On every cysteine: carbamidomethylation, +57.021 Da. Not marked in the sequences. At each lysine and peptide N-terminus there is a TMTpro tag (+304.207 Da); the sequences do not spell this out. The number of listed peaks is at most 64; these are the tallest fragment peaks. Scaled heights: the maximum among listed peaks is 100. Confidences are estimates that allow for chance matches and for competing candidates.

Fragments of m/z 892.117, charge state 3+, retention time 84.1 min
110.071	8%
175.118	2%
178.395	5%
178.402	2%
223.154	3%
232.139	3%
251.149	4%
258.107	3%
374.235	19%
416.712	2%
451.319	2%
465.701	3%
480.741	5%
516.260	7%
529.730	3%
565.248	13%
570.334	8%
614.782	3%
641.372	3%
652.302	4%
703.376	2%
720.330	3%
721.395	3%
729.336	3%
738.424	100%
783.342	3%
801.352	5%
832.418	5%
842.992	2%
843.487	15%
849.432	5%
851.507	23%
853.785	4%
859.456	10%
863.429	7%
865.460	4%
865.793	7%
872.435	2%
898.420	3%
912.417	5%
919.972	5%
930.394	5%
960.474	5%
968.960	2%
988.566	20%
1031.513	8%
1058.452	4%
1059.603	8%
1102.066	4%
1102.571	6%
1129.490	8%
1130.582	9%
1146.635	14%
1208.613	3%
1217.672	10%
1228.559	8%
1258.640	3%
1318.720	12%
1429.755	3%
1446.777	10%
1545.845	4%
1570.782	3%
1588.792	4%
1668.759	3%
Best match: S[Phospho]PTMEQAVQTASAHLPAPAAVGR
ID confidence: almost certain
Close rivals: n/a
Modifications: phosphorylation on S1
Monoisotopic mass: 2673.3270 Da
Intensity explained: 75%
Bond coverage: 17 of 22
Species: Homo sapiens
Precursor neutral mass: 2673.329 Da
Peak annotations:
738.424	y8+
851.507	y9+
988.566	y10+
1146.635	y12+
1318.720	y14+
859.456	p-H3PO4+++
1217.672	y13+
1446.777	y15+
1130.582	b8-H3PO4+
1228.559	b8+
110.071	immonium H
570.334	y6+
1031.513	b7-H3PO4+
1059.603	y11+
1129.490	b7+
863.429	b14-H3PO4++
1102.571	y22++ M+1
930.394	b5+
912.417	b14++
919.972	b15-H3PO4++
832.418	b5-H3PO4+
801.352	b4+
960.474	b6-H3PO4+
652.302	b3-H2O+
1058.452	b6+
1102.066	y22++
251.149	internal HL
1545.845	y16+
1588.792	b13-H3PO4+
223.154	internal HL-CO
1429.755	y15-NH3+
783.342	b4-H2O+
721.395	y8-NH3+
232.139	y2+
1258.640	b9-H3PO4+
641.372	y7+
258.107	internal EQ
1668.759	b13-H2O+
175.118	y1+
968.960	b15++
703.376	b4-H3PO4+

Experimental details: This sample is of Homo sapiens origin. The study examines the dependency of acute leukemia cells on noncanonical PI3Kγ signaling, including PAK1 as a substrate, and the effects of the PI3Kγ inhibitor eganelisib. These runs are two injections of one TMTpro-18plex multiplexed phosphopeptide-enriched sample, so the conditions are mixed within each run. Experimental condition: extract: phosphopeptide enrichment (Fe-NTA). Digestion enzyme: trypsin. Instrument = Orbitrap Fusion Lumos; fragmentation = HCD.